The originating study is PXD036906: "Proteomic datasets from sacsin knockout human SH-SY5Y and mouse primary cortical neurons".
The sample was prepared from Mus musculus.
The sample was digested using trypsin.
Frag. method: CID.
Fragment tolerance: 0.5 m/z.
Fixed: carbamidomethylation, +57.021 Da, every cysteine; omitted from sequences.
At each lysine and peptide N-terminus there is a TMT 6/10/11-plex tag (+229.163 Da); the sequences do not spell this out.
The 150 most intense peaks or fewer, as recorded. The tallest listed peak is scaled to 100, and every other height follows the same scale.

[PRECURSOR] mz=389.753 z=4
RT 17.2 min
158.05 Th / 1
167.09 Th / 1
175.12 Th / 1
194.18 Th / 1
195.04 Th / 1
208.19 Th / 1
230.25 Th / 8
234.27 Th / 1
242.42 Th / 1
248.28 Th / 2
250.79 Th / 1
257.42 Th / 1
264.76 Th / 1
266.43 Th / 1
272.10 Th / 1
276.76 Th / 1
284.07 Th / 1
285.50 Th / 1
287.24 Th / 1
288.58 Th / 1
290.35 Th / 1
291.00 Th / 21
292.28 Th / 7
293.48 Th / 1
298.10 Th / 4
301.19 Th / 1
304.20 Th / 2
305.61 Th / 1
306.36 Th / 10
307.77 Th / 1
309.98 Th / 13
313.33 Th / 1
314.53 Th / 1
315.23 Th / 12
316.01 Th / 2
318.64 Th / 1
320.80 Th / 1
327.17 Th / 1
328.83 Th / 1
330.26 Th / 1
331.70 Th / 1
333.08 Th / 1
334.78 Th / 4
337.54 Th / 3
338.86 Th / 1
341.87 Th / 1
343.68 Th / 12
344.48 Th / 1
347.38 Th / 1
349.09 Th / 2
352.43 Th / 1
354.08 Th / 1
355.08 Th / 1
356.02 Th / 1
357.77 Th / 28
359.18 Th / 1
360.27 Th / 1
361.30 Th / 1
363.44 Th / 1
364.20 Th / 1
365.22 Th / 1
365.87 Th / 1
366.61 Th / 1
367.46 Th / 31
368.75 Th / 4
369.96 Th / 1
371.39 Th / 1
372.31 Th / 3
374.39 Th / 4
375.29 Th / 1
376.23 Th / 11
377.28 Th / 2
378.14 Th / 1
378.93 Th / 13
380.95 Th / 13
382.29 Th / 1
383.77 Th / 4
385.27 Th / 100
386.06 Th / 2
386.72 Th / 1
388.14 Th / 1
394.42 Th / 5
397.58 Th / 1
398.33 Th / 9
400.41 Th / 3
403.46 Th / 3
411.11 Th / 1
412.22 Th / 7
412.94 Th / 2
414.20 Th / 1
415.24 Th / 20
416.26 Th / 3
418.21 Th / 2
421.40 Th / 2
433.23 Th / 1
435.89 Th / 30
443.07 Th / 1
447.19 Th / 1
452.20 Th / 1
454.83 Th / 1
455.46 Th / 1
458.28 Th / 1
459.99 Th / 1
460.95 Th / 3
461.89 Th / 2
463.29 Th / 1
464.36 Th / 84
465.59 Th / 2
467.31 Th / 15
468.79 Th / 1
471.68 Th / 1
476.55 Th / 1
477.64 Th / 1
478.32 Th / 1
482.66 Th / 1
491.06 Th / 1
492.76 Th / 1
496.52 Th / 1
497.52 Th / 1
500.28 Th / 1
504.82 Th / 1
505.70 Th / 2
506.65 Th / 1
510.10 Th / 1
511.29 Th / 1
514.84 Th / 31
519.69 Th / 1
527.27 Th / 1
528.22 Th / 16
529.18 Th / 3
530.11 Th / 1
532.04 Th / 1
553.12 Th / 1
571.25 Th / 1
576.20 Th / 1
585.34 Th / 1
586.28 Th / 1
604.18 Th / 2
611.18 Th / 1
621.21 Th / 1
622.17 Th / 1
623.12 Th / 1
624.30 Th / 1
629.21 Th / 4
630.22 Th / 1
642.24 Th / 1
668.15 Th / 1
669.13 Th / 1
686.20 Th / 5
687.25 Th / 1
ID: GQLTGHKK - confident
Share of listed intensity explained: 62%
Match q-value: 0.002
Source protein: Ubiquitin carboxyl-terminal hydrolase 15 (Usp15, Q8R5H1)
Species: Mus musculus
Precursor neutral mass: 1554.983 Da
What each peak is: 306.36: b4-H2O^2, 309.98: y4^3, 315.23: b4^2, 343.68: b5^2 or y5^3, 367.46: y2^2, 376.23: y1, 377.28: y1 13C, 385.27: prec-H2O^4, 412.22: b6^2, 415.24: b2, 416.26: b2 13C, 435.89: y3^2, 464.36: y4^2, 514.84: y5^2, 528.22: b3, 529.18: b3 13C, 629.21: b4, 630.22: b4 13C, 686.20: b5, 687.25: b5 13C